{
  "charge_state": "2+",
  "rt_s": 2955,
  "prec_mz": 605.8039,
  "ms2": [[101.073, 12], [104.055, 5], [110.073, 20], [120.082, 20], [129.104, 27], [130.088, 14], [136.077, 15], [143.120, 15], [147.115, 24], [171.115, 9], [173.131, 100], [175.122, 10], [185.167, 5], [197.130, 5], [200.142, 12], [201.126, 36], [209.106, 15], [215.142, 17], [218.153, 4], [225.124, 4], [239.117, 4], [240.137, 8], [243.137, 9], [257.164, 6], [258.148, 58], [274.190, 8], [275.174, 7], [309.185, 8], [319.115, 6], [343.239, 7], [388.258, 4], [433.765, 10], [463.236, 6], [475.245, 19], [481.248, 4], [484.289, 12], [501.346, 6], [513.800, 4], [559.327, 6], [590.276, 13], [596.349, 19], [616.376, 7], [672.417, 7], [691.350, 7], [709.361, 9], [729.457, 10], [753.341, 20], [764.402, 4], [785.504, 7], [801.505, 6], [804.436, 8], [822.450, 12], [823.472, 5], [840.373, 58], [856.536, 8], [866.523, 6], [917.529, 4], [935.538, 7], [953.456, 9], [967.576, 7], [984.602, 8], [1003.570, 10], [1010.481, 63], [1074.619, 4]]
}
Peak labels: y(1) (175.122) | y(3) (475.245) | y(4) (590.276) | y(5) (753.341) | y(6) (840.373) | y(7) (953.456) | y(8) (1010.481) | b(2) (201.126) | b(3) (258.148) | b(3)-H2O (240.137) | a(2) (173.131) | int(LG-CO) (143.120) | int(LG) (171.115) | Imm-Y (136.077)
ID: SLGLSYDWNR
Confidence: confident, 99%
Also possible: none
Modified residues: none | Chemical formula: C54H79N15O17 | Precursor mass error: +12.7 ppm | Intensity explained: 49% | Bonds covered: 7 of 9 | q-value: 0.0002 | Neutral mass: 1209.593 Da | Order not shown by the fragments: S1-L2, W8-N9

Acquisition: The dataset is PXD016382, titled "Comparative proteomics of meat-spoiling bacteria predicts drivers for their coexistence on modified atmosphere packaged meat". Conditions of this sample: material: bacterial cells; medium: meat simulation medium; time: exponential growth phase. enzyme=trypsin. The spectra come from Q Exactive HF-X, and fragmentation was by HCD.